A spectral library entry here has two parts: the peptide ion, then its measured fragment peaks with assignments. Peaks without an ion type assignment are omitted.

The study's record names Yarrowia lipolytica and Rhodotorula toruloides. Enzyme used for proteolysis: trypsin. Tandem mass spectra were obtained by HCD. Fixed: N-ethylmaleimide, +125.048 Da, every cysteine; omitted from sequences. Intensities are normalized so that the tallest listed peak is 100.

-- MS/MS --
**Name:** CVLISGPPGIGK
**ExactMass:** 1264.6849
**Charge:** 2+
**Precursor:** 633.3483
peak_mz, Rel. Int. (%), annotation
129.102, 4, y1-H2O
147.112, 9, y1
199.179, 11, LI-CO internal
201.068, 5, a1
204.134, 10, y2
227.173, 7, LI internal
300.137, 90, a2
328.131, 75, b2
422.240, 7, PPGIG internal
441.215, 48, b3
554.299, 6, b4
568.345, 21, y6
625.366, 40, y7
712.398, 100, y8
825.480, 55, y9
920.559, 5, y10-H2O
938.563, 65, y10
Match confidence: 99%